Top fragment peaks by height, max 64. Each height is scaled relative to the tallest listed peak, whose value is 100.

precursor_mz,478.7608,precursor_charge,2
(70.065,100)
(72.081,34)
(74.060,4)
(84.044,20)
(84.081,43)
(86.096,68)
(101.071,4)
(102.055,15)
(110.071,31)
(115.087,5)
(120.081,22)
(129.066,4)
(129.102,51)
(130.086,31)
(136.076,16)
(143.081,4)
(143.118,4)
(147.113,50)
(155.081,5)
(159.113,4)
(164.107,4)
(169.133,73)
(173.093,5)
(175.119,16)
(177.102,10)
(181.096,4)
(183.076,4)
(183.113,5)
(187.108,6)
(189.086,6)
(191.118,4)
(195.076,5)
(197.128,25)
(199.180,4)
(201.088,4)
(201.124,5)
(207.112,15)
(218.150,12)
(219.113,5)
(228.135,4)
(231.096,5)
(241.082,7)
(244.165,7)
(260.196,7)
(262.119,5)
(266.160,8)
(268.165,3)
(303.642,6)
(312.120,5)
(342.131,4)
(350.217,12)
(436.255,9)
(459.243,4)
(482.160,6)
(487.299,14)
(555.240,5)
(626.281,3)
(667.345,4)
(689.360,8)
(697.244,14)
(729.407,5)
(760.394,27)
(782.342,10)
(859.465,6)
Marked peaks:
- y1 +R, 175.119
- y4 +IQA, 487.299
- y6 +SD, 689.360
- y7 +A, 760.394
- y8 +V, 859.465
- b2 +PV, 197.128
- b3 +A, 268.165
- a2, 169.133
- immonium P, 70.065
- immonium V, 72.081
- immonium Q-NH3, 84.044
- immonium L/I, 86.096
- immonium Q, 101.071
Candidates, best first:
- PVASDIQAR (60%)
- none of these (40%)
Precursor neutral mass: 955.507 Da

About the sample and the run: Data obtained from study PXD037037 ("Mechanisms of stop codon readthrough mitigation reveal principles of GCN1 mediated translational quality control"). Species listed for the study: Caenorhabditis elegans and Homo sapiens. The peptides result from digestion with trypsin. Instrument used: Q Exactive HF. Fragmentation used: HCD.